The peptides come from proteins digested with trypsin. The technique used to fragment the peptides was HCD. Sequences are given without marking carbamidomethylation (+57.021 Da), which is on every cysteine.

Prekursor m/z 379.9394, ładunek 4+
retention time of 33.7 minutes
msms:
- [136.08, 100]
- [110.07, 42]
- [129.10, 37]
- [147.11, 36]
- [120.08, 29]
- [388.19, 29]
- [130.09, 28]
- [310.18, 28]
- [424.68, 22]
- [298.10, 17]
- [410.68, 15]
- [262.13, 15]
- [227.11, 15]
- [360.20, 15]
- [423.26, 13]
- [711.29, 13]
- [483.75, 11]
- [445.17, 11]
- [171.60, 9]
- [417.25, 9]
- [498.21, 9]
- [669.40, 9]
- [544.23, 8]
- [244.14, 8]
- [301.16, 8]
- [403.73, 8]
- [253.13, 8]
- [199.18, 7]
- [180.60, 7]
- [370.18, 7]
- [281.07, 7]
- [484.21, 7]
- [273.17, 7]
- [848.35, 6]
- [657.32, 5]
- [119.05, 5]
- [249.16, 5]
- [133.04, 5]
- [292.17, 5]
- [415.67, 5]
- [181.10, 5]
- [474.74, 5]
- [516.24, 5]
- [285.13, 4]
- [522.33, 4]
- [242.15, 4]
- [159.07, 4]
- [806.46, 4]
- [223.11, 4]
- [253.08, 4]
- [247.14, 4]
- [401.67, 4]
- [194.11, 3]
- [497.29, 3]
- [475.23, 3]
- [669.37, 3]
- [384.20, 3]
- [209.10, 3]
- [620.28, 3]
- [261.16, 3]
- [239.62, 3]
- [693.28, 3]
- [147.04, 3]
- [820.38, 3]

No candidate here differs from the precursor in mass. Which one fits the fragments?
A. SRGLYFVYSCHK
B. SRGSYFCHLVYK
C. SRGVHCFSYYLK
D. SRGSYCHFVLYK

D - SRGSYCHFVLYK. The b and y ion matches total 3 for A, 8 for B, 4 for C and 15 for D.

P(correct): 0.99
Annotation: {"immonium H": 110.07, "immonium F": 120.08, "y1-H2O": 129.10, "y1-NH3": 130.09, "immonium C(cam)": 133.04, "immonium Y": 136.08, "y1": 147.11, "b2-NH3": 227.11, "b2": 244.14, "internal FV": 247.14, "a3": 273.17, "internal HF": 285.13, "y2-H2O": 292.17, "internal CH": 298.10, "b3": 301.16, "y2": 310.18, "a4": 360.20, "b4-H2O": 370.18, "internal HFV": 384.20, "b4": 388.19, "y6^2": 403.73, "b7-H2O^2": 415.67, "y3": 423.26, "b7^2": 424.68, "internal CHF": 445.17, "y7-NH3^2": 475.23, "y7^2": 483.75, "internal HFVL": 497.29, "b8^2": 498.21, "y4": 522.33, "internal CHFV": 544.23, "y5": 669.40, "b6-H2O": 693.28, "b6": 711.29, "y6": 806.46, "b7": 848.35}